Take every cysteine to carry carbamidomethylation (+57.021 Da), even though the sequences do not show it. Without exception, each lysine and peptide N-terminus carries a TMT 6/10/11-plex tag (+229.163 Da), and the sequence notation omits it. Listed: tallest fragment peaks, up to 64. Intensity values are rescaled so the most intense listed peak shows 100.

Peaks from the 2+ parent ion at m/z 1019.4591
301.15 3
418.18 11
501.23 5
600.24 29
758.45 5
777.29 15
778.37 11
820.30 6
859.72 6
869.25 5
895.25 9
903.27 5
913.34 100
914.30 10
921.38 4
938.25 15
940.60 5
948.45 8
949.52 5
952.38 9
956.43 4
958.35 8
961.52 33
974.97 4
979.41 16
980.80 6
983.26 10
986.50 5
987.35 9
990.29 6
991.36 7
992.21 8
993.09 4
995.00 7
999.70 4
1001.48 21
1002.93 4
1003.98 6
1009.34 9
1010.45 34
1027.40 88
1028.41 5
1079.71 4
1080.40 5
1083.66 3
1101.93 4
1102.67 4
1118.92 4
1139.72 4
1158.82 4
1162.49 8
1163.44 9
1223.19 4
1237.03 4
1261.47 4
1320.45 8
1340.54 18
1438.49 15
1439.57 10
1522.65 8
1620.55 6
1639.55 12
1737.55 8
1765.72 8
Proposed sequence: APSDTGSLS[+79.9663]PPWDQDR [near certain, 99%]
PTMs: phosphorylation on S9
Monoisotopic mass: 2036.9044 Da
Intensity explained: 60%
Backbone bonds with an ion: 7 of 15
From protein: Melanoma inhibitory activity protein 2 (MIA2, Q96PC5)
Position in protein: 1196-1211
Protein's organism: Homo sapiens
Precursor neutral mass: 2036.904 Da
Residues whose order the peaks leave open: P2-S3, T5-G6, S7-L8, P10-D13, Q14-R16
Peak labels: b1 at 301.15, y3 at 418.18, b4 at 600.24, b6 at 758.45, y13^2 at 777.29, y15-H3PO4^2 at 820.30, y15^2 at 869.25, y7-H2O at 895.25, y7 at 913.34, y7 13C at 914.30, b8-H2O at 940.60, b8 at 958.35, parent-H2O^2 at 1010.45, b9-H3PO4 at 1027.40, b9-H3PO4 13C at 1028.41, y8 at 1080.40, y11-NH3 at 1320.45, y12-H3PO4 at 1340.54, y12 at 1438.49, y12 13C at 1439.57, b13-H3PO4 at 1522.65, b13 at 1620.55, y15-H3PO4 at 1639.55, y15 at 1737.55, b15-H3PO4 at 1765.72

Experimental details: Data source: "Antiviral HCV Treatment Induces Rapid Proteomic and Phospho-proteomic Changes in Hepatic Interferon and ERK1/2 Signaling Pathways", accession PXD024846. Sample origin: Homo sapiens. The sample: material: liver biopsy; clinical group: chronic hepatitis C virus infection; treatment: before and after direct-acting antiviral therapy mixed in TMT plex. Acquisition was done on Orbitrap Fusion. MS2 resolution: low (0.5 m/z tolerance).